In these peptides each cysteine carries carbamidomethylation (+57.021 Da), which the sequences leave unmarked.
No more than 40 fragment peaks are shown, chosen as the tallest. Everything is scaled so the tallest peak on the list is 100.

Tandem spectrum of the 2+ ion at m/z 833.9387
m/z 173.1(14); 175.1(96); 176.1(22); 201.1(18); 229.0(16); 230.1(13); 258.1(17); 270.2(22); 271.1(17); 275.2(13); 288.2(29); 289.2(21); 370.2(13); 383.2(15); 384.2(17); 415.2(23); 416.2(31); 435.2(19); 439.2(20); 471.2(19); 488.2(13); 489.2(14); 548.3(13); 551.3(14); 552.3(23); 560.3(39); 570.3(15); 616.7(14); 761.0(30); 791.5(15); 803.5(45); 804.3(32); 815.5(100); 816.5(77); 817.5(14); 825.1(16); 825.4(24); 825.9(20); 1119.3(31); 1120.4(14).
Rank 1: TRFVYHLSDLCKK
Confidence: 99%
Modified residues: only the fixed ones
Chemical formula: C75H119N21O20S
Mass error: -1.9 ppm
Bonds covered: 5 of 12
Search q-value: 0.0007
Observed mass: 1665.863 Da
Interpreted peaks: 258.1 [b(2)], 275.2 [y(2)], 435.2 [y(3)], 548.3 [y(4)], 560.3 [b(9) 2+], 616.7 [b(10) 2+], 761.0 [b(12) 2+], 825.1 [precursor-H2O 2+], 1119.3 [b(9)], 1120.4 [b(9) 13C]

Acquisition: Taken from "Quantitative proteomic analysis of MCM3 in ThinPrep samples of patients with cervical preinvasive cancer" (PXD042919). Sample source (organism): Homo sapiens. Sample conditions: material: cervical cytology cells (ThinPrep liquid-based sample); method: Orbitrap Fusion Lumos, DDA. Proteins were digested with trypsin. Low-resolution MS/MS; allow 0.5 m/z on fragment masses.